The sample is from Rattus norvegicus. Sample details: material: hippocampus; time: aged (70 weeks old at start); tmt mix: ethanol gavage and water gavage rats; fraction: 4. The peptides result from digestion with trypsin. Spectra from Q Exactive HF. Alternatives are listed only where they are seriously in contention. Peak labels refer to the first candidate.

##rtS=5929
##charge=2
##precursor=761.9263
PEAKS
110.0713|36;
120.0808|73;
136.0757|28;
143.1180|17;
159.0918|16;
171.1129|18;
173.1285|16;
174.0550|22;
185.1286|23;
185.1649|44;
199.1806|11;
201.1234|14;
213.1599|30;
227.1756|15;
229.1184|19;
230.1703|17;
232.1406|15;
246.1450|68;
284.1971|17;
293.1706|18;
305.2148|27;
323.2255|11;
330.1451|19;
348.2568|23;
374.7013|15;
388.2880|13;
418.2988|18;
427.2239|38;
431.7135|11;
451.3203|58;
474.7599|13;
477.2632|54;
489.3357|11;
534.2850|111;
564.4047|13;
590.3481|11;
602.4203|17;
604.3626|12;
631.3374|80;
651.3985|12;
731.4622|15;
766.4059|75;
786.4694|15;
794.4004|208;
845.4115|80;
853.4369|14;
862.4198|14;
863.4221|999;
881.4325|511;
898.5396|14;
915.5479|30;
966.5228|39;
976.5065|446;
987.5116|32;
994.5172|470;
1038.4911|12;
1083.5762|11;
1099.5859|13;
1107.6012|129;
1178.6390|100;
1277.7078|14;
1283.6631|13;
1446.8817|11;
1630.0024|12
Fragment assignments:
246.1450 → y(2)
477.2632 → b(2)
534.2850 → b(3)
631.3374 → b(4)
794.4004 → b(5)
881.4325 → b(6)
994.5172 → b(7)
1107.6012 → b(8)
1178.6390 → b(9)
1277.7078 → b(10)
229.1184 → y(2)-NH3
863.4221 → b(6)-H2O
976.5065 → b(7)-H2O
766.4059 → a(5)
853.4369 → a(6)
966.5228 → a(7)
143.1180 → internal-AV-CO
171.1129 → internal-AV
173.1285 → internal-SL-CO
185.1286 → internal-IA
185.1649 → internal-VI-CO
199.1806 → internal-LI-CO
201.1234 → internal-SL
213.1599 → internal-VI
227.1756 → internal-LI
284.1971 → internal-IAV
136.0757 → immonium Y
305.2148 → cleaved tag
Candidate: [TMTpro]-GDGPYSLIAVIN (0.99)
Matched intensity: 82%
Bonds covered: 9 of 11
Protein match: Contactin-1 (Cntn1, Q63198)
Position in protein: 793-804
Organism: Rattus norvegicus
Neutral mass: 1521.838 Da
Cleavage: one end was not made by the enzyme
Order taken from the database: G1-D2, I11-N12